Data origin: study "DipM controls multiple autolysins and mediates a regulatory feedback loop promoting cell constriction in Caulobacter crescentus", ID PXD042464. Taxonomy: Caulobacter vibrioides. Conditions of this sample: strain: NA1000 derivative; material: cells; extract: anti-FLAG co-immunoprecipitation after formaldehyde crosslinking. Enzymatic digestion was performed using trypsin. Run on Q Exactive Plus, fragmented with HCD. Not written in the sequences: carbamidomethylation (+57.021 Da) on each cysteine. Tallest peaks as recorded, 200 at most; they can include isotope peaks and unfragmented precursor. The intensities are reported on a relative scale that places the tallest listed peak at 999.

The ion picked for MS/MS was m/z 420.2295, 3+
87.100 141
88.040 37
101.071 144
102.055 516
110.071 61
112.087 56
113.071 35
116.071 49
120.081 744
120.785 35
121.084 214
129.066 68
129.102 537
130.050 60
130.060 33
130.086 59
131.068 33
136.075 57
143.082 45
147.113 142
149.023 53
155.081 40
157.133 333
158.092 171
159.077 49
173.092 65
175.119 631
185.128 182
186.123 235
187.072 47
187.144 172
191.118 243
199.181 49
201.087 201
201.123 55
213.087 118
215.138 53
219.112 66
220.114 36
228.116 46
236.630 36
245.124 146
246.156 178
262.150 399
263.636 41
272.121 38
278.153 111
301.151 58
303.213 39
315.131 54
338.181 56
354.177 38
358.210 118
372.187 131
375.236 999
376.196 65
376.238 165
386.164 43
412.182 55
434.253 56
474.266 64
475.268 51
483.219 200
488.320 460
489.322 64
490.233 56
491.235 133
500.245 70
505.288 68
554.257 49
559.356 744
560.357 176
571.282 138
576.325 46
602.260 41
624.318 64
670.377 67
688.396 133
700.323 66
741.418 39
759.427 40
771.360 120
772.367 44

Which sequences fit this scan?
{"GKDAQAEAILSR": "almost certain, 99%"}

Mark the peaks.
immonium D (88.04) | immonium Q (101.07) | immonium E (102.06) | immonium R-NH3 (112.09) | internal AI-CO (157.13) | y1-NH3 (158.09) | internal DA-CO (159.08) | internal AE-CO (173.09) | y1 (175.12) | internal AI (185.13) | b2 (186.12) | internal DA (187.07) | internal AE (201.09) | internal LS (201.12) | y2-NH3 (245.12) | y2 (262.15) | b3 (301.15) | internal DAQ (315.13) | b4-H2O (354.18) | y3-NH3 (358.21) | b4 (372.19) | y3 (375.24) | y3 iso1 (376.24) | internal DAQA (386.16) | b5-NH3 (483.22) | y4 (488.32) | y4 iso1 (489.32) | b5 (500.25) | b6-NH3 (554.26) | y5 (559.36) | y5 iso1 (560.36) | b6 (571.28) | y6 (688.40) | b7 (700.32) | y7-H2O (741.42) | y7 (759.43) | b8 (771.36) | b8 iso1 (772.37)

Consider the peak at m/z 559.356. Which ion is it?
The peak at m/z 559.356 is y5: the last 5 residues (AILSR), charge 1+.

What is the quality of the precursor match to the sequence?
Error in ppm: -0.8 (calculated m/z 420.2298).

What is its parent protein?
Glucose/fructose transport protein (CCNA_00857, A0A0H3C6H3), residues 224 to 235.

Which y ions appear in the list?
y1, y2, y3, y4, y5, y6 and y7.